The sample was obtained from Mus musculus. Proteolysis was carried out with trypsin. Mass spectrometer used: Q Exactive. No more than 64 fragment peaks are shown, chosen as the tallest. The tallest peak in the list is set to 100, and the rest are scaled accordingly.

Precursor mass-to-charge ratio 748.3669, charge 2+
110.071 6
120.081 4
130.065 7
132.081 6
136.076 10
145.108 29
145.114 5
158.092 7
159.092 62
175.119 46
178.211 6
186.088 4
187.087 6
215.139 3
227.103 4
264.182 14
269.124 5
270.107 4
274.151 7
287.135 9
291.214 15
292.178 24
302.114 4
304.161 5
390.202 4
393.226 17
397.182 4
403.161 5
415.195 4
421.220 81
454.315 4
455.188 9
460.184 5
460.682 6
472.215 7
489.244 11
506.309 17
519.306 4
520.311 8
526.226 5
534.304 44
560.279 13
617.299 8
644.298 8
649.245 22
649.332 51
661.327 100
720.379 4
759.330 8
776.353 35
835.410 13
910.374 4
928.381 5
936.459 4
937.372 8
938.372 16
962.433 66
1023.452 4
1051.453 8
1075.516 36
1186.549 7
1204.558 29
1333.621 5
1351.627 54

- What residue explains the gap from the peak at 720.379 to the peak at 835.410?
  The separation is 115.031, consistent with aspartate (D) at residue mass 115.027.

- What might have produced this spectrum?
  [+144.1021]-FEIWDTAGQER (99%)

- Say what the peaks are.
  120.081 imm. F, 145.108 tag ion, 158.092 y1-NH3, 159.092 imm. W, 175.119 y1, 186.088 int(GQ), 264.182 a1, 287.135 y2-NH3, 292.178 b1, 302.114 int(WD), 304.161 y2, 393.226 a2, 403.161 int(WDT), 415.195 y3-NH3, 421.220 b2, 472.215 y4-NH3, 489.244 y4, 506.309 a3, 534.304 b3, 560.279 y5, 644.298 y6-NH3, 661.327 y6, 720.379 b4, 759.330 y7-NH3, 776.353 y7, 835.410 b5, 936.459 b6, 962.433 y8, 1075.516 y9, 1186.549 y10-H2O, 1204.558 y10

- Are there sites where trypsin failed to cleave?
  No, none.

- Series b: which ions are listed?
  b1, b2, b3, b4, b5 and b6.